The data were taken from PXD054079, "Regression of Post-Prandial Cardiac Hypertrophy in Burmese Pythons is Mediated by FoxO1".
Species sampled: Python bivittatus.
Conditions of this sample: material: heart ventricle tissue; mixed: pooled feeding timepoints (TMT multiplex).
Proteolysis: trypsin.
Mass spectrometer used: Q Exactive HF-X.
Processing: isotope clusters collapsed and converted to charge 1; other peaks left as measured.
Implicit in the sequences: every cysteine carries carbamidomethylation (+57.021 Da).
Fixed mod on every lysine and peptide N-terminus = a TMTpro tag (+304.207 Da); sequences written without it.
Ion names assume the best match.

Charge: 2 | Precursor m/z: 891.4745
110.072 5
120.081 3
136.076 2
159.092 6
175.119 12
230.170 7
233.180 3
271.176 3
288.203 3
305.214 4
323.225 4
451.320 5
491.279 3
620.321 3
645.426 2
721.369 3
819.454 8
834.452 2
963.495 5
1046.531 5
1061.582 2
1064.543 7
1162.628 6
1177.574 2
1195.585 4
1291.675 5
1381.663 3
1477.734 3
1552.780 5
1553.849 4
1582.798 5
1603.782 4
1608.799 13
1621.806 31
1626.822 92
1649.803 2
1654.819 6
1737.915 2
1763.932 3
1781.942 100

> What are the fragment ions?
175.119 (y1 +R), 288.203 (y2 +L), 819.454 (y6), 1061.582 (y8 +LE), 1162.628 (y9 +T), 1291.675 (y10 +E), 491.279 (b2 +GE), 620.321 (b3 +E), 721.369 (b4 +T), 834.452 (b5 +L), 963.495 (b6 +E), 1064.543 (b7 +T), 1195.585 (b8 +M), 1381.663 (b9 +W), 271.176 (y2-NH3), 1046.531 (b7-H2O), 1177.574 (b8-H2O), 1781.942 (p), 159.092 (immonium W), 305.214 (tag ion)

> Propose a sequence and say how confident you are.
GEETLETMWLLR
Probability correct: 99%
Other candidates: none close

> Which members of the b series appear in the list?
b2, b3, b4, b5, b6, b7, b8 and b9.

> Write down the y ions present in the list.
y1, y2, y6, y8, y9 and y10.

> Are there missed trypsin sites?
No missed sites.